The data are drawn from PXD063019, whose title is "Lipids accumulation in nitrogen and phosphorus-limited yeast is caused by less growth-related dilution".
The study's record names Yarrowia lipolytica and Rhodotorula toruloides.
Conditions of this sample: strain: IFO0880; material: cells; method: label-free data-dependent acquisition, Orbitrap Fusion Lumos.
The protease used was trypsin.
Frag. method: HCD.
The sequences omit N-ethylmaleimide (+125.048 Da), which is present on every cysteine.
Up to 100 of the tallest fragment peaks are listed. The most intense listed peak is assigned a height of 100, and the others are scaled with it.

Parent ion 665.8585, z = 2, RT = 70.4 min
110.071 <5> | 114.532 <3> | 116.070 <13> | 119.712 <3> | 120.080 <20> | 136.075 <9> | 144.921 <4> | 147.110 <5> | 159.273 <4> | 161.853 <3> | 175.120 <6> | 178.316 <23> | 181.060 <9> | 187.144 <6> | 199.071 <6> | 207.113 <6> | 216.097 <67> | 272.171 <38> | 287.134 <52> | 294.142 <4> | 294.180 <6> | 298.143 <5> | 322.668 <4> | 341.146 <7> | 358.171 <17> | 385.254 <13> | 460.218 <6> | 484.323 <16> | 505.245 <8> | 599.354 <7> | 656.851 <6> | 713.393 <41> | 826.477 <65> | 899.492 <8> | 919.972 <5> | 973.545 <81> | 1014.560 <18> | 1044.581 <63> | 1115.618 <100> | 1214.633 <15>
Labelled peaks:
mz,ion
120.08,Imm-F
175.12,y1
199.07,b2-NH3
216.10,b2
272.17,y2
287.13,b3
341.15,b4-NH3
358.17,b4
385.25,y3
484.32,y4
505.25,b5
599.35,y5
656.85,precursor-H2O++
713.39,y6
826.48,y7
973.55,y8
1044.58,y9
1115.62,y10
Proposed sequence: SQAAFLNDVLPR, 99%
PTMs: none
Formula: C59H95N17O18
Share of listed intensity explained: 79%
Order not fixed by the main ion series: S1-Q2